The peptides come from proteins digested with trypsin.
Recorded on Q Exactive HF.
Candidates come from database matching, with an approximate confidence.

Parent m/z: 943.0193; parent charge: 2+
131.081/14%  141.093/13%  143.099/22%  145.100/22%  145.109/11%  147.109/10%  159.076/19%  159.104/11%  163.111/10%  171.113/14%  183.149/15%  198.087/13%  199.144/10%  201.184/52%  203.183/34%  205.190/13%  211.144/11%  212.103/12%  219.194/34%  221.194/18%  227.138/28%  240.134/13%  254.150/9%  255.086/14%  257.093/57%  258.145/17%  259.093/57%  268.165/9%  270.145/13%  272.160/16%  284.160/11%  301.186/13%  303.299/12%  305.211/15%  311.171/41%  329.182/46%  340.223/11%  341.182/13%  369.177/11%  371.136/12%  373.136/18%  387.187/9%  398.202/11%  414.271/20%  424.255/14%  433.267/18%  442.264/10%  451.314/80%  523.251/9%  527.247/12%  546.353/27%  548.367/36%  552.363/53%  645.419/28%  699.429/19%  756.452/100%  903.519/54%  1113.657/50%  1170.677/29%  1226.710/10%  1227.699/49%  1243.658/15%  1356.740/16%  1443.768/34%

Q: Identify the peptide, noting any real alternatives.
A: SALGLSEGGPLFGFTK[iTRAQ8plex], 0.99

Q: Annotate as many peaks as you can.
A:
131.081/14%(a2)  141.093/13%(n/a)  143.099/22%(n/a)  145.100/22%(n/a)  145.109/11%(n/a)  147.109/10%(n/a)  159.076/19%(b2)  159.104/11%(n/a)  163.111/10%(n/a)  171.113/14%(LG internal)  183.149/15%(PL-CO internal)  198.087/13%(n/a)  199.144/10%(n/a)  201.184/52%(n/a)  203.183/34%(n/a)  205.190/13%(n/a)  211.144/11%(PL internal)  212.103/12%(GGP internal)  219.194/34%(n/a)  221.194/18%(n/a)  227.138/28%(n/a)  240.134/13%(GLS-H2O internal)  254.150/9%(b3-H2O)  255.086/14%(n/a)  257.093/57%(n/a)  258.145/17%(GLS internal)  259.093/57%(n/a)  268.165/9%(GPL internal)  270.145/13%(n/a)  272.160/16%(b3)  284.160/11%(n/a)  301.186/13%(a4)  303.299/12%(n/a)  305.211/15%(tag ion)  311.171/41%(b4-H2O)  329.182/46%(b4)  340.223/11%(n/a)  341.182/13%(n/a)  369.177/11%(n/a)  371.136/12%(n/a)  373.136/18%(n/a)  387.187/9%(GLSE internal)  398.202/11%(n/a)  414.271/20%(a5)  424.255/14%(b5-H2O)  433.267/18%(n/a)  442.264/10%(b5)  451.314/80%(y1)  523.251/9%(n/a)  527.247/12%(n/a)  546.353/27%(n/a)  548.367/36%(n/a)  552.363/53%(y2)  645.419/28%(n/a)  699.429/19%(y3)  756.452/100%(y4)  903.519/54%(y5)  1113.657/50%(y7)  1170.677/29%(y8)  1226.710/10%(n/a)  1227.699/49%(y9)  1243.658/15%(n/a)  1356.740/16%(y10)  1443.768/34%(y11)

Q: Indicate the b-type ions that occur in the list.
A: b2, b3, b4 and b5.

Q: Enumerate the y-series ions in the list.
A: y1, y2, y3, y4, y5, y7, y8, y9, y10 and y11.